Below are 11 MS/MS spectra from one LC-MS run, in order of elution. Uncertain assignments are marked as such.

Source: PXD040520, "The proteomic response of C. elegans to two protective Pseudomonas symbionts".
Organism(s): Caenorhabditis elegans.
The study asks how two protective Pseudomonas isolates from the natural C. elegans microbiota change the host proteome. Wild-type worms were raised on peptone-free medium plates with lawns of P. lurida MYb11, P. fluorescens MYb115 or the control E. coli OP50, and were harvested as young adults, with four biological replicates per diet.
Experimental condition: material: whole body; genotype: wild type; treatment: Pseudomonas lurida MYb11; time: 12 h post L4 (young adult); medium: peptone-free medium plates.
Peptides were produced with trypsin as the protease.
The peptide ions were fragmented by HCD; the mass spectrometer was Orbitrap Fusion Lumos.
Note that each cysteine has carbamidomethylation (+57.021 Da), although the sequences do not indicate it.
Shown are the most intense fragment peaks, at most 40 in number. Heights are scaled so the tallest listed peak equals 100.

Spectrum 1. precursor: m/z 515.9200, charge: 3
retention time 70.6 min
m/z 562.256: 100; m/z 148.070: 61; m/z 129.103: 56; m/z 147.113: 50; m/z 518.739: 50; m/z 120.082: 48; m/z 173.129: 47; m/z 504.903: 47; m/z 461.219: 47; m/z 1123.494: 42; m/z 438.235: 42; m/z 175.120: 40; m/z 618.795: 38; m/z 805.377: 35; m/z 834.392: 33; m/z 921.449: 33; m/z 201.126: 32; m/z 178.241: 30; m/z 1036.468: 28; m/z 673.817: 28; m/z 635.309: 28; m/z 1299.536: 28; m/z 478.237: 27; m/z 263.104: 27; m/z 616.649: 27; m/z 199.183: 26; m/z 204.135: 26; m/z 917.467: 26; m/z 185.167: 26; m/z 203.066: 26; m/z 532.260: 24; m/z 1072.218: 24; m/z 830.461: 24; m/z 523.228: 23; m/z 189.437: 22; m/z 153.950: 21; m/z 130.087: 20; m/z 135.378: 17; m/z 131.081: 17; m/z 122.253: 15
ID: no reliable match

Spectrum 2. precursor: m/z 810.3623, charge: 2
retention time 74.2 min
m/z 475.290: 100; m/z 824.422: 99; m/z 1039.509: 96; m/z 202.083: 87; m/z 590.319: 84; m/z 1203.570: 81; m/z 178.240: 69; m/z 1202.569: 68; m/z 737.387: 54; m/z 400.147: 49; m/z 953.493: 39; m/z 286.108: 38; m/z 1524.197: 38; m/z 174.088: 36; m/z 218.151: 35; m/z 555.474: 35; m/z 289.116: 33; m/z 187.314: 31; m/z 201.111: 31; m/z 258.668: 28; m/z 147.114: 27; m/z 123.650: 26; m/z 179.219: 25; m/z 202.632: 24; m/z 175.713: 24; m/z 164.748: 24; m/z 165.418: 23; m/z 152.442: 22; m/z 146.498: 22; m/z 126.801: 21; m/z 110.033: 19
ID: unknown

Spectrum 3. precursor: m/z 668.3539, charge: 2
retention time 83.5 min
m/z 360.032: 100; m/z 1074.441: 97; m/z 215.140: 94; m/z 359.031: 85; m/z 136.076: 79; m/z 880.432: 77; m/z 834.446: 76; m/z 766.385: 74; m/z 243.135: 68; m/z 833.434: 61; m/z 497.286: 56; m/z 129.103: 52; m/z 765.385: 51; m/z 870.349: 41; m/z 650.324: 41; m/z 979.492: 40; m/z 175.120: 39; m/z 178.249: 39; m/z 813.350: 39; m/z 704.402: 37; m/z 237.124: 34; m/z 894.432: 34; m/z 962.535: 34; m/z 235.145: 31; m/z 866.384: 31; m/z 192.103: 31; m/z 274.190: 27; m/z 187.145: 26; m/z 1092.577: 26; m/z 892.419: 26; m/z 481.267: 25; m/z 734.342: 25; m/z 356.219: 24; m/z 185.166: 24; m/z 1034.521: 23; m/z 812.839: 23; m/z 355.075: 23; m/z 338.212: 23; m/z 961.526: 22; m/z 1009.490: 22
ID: not identified

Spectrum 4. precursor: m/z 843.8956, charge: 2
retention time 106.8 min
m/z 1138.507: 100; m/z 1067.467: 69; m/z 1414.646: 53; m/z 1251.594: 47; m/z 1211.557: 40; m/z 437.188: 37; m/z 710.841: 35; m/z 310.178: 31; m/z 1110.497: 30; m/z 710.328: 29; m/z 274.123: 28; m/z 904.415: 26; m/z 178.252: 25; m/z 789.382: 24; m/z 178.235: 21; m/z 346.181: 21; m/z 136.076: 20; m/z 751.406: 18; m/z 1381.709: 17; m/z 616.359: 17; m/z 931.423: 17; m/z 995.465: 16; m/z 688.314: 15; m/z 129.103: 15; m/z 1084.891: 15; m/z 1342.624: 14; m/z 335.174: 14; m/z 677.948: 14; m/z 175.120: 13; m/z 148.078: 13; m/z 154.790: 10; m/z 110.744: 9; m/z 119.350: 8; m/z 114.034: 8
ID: IGTGFTDEDLAEQYK
Conf.: good
PTMs: none
Explained peaks: 129.103 -> y1-H2O; 136.076 -> Y immonium; 310.178 -> y2; 751.406 -> y6; 995.465 -> y8; 1110.497 -> y9; 1211.557 -> y10

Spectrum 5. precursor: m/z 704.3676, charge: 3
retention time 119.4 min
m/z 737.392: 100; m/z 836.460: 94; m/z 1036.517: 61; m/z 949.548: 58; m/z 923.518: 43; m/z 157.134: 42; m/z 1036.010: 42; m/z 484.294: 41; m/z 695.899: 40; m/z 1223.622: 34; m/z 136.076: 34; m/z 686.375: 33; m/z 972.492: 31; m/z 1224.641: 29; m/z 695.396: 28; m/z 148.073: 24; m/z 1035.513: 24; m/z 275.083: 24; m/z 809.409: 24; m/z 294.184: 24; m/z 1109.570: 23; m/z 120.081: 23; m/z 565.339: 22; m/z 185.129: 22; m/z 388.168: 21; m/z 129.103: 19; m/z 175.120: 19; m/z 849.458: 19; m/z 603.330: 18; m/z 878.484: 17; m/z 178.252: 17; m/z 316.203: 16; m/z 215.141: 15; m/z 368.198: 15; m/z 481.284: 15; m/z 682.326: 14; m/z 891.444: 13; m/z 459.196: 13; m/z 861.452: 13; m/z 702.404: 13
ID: no confident match

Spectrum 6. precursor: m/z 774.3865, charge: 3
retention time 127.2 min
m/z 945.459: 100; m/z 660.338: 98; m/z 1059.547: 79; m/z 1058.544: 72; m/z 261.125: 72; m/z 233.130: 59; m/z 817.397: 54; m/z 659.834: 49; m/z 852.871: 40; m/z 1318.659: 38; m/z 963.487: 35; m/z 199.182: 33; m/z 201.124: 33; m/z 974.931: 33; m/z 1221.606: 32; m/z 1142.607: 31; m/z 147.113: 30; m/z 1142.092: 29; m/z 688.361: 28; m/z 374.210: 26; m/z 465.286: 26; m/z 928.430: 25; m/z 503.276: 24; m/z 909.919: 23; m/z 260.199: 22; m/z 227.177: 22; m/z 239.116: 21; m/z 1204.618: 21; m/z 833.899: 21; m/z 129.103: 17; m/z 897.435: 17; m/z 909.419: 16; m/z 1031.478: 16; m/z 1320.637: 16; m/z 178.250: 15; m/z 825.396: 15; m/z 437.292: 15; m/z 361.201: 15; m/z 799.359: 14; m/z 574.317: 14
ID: no peptide assigned

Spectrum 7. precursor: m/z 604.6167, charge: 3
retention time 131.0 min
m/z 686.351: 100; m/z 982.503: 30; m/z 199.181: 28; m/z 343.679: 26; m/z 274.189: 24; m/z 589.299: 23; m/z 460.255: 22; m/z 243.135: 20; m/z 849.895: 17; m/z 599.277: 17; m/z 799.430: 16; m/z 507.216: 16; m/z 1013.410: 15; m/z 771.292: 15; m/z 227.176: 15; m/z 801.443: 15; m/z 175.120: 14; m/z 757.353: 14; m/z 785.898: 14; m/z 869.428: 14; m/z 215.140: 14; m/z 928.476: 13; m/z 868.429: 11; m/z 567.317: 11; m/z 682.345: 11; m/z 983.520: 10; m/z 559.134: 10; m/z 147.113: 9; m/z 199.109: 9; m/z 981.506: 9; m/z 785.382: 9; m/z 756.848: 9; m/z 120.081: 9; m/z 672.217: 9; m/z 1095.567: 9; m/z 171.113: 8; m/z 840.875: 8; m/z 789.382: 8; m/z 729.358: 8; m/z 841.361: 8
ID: unassigned

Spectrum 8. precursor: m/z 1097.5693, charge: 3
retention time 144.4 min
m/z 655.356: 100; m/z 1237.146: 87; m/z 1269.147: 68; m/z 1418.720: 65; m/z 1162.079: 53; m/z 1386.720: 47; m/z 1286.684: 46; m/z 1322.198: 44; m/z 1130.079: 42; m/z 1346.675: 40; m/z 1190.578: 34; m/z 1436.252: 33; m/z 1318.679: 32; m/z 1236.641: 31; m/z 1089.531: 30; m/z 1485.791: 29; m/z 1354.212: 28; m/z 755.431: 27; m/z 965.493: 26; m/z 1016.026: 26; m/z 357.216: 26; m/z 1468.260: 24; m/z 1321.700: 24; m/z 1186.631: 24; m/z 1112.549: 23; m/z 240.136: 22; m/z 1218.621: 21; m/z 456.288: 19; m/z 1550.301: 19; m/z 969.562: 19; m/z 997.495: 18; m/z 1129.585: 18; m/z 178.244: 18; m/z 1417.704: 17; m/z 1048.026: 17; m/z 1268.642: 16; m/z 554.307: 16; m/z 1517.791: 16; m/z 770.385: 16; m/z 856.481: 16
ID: not identified

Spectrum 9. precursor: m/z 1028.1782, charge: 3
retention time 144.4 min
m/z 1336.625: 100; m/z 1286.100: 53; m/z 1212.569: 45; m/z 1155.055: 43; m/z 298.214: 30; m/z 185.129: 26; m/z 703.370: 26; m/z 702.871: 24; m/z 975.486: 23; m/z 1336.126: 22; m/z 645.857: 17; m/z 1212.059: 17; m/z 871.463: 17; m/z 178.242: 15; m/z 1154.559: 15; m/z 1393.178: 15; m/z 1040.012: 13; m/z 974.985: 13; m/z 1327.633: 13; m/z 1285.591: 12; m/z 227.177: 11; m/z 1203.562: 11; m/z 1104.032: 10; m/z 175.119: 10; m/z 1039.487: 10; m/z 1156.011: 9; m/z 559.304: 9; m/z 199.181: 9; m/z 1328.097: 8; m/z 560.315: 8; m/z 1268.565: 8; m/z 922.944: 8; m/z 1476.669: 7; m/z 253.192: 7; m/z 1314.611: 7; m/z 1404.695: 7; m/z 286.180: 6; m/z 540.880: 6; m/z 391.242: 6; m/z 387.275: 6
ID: unidentified

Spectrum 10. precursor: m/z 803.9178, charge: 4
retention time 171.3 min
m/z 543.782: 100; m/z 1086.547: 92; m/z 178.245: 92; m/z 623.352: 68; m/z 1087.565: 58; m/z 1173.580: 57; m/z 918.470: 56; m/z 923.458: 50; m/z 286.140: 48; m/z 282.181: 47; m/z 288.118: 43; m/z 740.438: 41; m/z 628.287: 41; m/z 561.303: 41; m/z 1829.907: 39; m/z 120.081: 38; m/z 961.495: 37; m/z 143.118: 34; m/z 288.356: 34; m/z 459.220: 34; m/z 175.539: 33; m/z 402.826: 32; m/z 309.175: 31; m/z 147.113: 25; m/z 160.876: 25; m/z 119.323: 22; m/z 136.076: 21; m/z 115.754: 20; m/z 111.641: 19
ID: no peptide assigned

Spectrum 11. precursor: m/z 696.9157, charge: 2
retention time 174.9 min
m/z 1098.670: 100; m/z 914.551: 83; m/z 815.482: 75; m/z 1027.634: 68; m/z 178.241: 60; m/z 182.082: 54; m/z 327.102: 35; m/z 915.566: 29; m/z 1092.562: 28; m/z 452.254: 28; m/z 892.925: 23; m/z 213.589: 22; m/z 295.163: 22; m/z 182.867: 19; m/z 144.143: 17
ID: none found